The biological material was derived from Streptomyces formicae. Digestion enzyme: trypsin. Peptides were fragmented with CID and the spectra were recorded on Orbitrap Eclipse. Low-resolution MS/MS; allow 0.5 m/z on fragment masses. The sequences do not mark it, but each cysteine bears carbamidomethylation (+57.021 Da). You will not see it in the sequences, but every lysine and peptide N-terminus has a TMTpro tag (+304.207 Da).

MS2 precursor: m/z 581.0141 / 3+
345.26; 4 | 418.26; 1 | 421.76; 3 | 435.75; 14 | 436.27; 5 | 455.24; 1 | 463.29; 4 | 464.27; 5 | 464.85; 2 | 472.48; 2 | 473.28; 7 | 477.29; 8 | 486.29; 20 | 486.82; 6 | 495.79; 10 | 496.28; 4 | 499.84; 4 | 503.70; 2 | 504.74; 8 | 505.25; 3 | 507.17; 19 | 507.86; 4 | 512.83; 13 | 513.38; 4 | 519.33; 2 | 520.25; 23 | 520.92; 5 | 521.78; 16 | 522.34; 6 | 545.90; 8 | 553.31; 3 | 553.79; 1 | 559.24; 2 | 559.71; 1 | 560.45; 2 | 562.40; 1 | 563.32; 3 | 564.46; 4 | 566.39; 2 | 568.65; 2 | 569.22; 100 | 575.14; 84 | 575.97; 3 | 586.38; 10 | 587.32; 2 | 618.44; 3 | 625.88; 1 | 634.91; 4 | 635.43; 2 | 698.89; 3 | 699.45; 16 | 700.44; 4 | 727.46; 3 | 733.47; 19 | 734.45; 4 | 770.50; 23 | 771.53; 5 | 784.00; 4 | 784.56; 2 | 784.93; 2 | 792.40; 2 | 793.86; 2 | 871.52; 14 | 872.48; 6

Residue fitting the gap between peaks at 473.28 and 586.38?
The residue mass of leucine or isoleucine (L/I) is 113.08, which matches the gap of 113.10.

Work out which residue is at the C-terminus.
The residue is arginine (R).

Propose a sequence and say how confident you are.
1. ITVDHTALIQGLR (confidence 0.99)

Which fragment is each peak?
345.26 [y3], 435.75 [b5^2+], 473.28 [y4], 486.29 [b6^2+], 495.79 [y9-18^2+], 512.83 [b7-18^2+], 521.78 [b7^2+], 569.22 [b8-18^2+ or y5-17], 575.14 [prec-18^3+], 586.38 [y5], 587.32 [y5 M+1], 618.44 [b3], 634.91 [b9^2+], 698.89 [b10^2+], 699.45 [y6], 700.44 [y6 M+1], 727.46 [b11^2+], 733.47 [b4], 734.45 [b4 M+1], 770.50 [y7], 771.53 [y7 M+1], 784.00 [b12^2+], 871.52 [y8], 872.48 [y8 M+1]